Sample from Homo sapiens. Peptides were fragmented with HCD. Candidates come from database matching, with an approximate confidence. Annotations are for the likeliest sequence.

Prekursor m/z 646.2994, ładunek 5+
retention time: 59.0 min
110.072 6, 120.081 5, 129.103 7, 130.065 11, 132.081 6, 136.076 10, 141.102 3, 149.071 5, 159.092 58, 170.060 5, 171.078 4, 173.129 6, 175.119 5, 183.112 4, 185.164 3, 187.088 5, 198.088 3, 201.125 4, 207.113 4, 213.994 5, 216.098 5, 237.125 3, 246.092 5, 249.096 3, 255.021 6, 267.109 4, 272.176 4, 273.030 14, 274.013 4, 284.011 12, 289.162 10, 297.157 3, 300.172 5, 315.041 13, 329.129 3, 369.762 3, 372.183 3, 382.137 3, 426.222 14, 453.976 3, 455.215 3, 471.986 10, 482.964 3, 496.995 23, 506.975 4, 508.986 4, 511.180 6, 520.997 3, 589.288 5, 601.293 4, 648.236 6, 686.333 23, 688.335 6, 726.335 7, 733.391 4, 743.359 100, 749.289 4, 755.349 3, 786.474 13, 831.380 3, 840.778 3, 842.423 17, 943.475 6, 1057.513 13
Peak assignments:
| m/z | ion |
|---|---|
| 175.119 | y1 |
| 289.162 | y2 |
| 426.222 | y3 |
| 589.288 | y4 |
| 686.333 | y5 |
| 743.359 | y6 |
| 372.183 | y6^2 |
| 842.423 | y7 |
| 943.475 | y8 |
| 1057.513 | y9 |
| 382.137 | b3 |
| 511.180 | b4 |
| 648.236 | b5 |
| 749.289 | b6 |
| 726.335 | y6-NH3 |
| 173.129 | internal TV-CO |
| 183.112 | internal TV-H2O |
| 198.088 | internal NT-H2O |
| 201.125 | internal TV |
| 216.098 | internal NT |
| 246.092 | internal MN |
| 249.096 | internal EH-H2O |
| 267.109 | internal EH |
| 272.176 | internal LW-CO |
| 300.172 | internal LW |
| 110.072 | immonium H |
| 136.076 | immonium Y |
| 159.092 | immonium W |
Best match: DEHEHTYQDKEEVVLWMNTVGPYHNR isolated at M+1
Conf.: probable
Bond coverage: 13 of 25